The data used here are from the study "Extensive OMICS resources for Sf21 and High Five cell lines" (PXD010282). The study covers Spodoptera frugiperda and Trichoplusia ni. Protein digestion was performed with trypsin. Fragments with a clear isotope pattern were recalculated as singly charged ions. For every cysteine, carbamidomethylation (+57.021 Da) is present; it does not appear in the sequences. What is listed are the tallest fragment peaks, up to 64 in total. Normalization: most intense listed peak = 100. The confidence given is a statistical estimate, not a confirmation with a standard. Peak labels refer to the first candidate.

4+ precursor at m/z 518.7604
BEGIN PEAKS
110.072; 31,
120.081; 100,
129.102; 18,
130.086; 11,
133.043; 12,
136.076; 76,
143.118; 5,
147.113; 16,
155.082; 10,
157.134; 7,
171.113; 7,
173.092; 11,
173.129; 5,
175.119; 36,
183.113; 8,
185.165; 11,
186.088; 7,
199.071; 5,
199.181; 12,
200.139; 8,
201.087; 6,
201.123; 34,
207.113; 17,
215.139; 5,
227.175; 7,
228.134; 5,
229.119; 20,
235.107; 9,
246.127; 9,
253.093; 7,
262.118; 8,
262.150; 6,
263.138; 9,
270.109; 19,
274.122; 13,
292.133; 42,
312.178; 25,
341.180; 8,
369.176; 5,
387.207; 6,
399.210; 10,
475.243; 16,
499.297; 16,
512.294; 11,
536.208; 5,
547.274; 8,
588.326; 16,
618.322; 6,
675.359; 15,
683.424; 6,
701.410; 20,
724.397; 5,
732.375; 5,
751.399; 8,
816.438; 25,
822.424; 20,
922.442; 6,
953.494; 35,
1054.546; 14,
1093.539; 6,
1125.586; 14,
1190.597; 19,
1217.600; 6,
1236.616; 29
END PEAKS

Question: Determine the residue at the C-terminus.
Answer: R, arginine.

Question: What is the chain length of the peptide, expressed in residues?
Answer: Residues: 17.

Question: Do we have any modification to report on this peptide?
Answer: No, none to report.

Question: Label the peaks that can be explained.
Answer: 110.072 is immonium H, 120.081 is immonium F, 136.076 is immonium Y, 155.082 is internal AT-H2O, 173.092 is internal AT, 175.119 is y1, 199.181 is internal IL-CO, 200.139 is internal NI-CO, 201.123 is a2, 207.113 is internal SF-CO, 227.175 is internal IL, 228.134 is internal NI, 229.119 is b2, 235.107 is internal SF, 253.093 is internal HD, 262.118 is internal FN, 312.178 is y2, 475.243 is y3, 588.326 is y4, 618.322 is y10-H2O 2+, 675.359 is y11-NH3 2+, 701.410 is y5, 732.375 is y12-NH3 2+, 816.438 is y6, 953.494 is y7, 1054.546 is y8, 1125.586 is y9, 1236.616 is y10-NH3

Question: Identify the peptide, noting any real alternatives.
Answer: VEESFNIQATHDILYHR
Estimated confidence: 0.99

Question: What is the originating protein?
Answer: Mannosyltransferase (LOC118275590, A0A9R0DDR4, Spodoptera frugiperda), residues 21 to 37 (not unique: other genes encoding it, 2).